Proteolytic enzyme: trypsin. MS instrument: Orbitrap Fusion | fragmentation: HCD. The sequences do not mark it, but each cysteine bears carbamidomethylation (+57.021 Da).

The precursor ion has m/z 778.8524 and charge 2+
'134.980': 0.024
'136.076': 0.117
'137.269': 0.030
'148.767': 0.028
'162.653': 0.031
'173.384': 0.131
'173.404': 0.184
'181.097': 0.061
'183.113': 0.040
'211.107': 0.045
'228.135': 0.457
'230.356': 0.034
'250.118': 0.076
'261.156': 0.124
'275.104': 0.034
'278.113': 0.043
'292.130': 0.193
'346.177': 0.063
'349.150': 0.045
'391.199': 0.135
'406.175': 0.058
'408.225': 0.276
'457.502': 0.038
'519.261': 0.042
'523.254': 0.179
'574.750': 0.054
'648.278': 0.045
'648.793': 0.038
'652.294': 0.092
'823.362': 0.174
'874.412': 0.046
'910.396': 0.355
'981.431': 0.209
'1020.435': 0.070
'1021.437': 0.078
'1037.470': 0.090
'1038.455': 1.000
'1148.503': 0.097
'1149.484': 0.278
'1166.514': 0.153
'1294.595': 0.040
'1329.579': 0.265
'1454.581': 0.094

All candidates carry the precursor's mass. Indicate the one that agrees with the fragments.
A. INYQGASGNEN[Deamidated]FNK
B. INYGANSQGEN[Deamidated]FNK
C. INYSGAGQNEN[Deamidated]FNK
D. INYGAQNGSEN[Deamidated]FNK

A; INYQGASGNEN[Deamidated]FNK.

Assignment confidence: 0.98
Assigned peaks:
- 261.156: y(2)+
- 408.225: y(3)+
- 523.254: y(4)+
- 652.294: y(5)+
- 823.362: y(7)+
- 910.396: y(8)+
- 981.431: y(9)+
- 1038.455: y(10)+
- 1166.514: y(11)+
- 1329.579: y(12)+
- 228.135: b(2)+
- 391.199: b(3)+
- 519.261: b(4)+
- 1149.484: b(11)+
- 1020.435: y(10)-H2O+
- 1021.437: y(10)-NH3+
- 1148.503: y(11)-H2O+
- 574.750: y(11)-H2O++
- 211.107: b(2)-NH3+
- 250.118: int NY-CO
- 278.113: int NY
- 292.130: int YQ
- 349.150: int YQG
- 406.175: int NYQ
- 136.076: immonium Y